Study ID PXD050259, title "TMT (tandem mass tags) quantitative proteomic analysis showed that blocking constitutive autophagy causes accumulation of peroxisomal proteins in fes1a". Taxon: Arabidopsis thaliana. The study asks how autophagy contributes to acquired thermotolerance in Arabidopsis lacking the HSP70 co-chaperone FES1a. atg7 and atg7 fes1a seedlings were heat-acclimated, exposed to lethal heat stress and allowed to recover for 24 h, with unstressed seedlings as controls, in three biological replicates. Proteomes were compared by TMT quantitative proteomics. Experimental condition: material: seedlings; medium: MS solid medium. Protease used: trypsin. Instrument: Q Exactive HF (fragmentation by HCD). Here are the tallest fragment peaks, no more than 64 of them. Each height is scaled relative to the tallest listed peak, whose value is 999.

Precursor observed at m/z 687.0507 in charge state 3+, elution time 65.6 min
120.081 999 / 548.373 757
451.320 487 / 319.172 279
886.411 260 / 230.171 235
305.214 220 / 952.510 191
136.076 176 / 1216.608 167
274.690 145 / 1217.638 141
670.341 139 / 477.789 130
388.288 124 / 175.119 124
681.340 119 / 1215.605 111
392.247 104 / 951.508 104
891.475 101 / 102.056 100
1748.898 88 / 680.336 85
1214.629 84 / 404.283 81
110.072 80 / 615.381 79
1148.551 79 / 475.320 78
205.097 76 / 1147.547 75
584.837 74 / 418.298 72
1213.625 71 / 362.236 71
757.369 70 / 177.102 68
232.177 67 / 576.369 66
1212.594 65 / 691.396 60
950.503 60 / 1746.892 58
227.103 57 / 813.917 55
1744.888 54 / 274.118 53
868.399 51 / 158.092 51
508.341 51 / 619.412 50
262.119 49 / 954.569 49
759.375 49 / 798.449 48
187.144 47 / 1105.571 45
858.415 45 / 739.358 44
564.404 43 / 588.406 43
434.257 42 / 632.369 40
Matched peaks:
mz,ion
451.32,y1
954.57,y5
477.79,y5++
584.84,y7++
362.24,b1
475.32,b2
576.37,b3
891.48,b6
1105.57,b8
1216.61,b9-H2O
548.37,a3
102.06,imm(E)
120.08,imm(F)
305.21,cleaved tag
Proposed peptides:
- [TMTpro]-GLTAEDVN[Deamidated]EAFRK[TMTpro] (prob. 0.98)
Modifications: a TMTpro tag on the N-terminus, deamidation on N8 and a TMTpro tag on K13; Chemical formula: C78[13C]14H149N19[15N]4O29; Monoisotopic mass: 2058.1243 Da; Intensity explained: 43%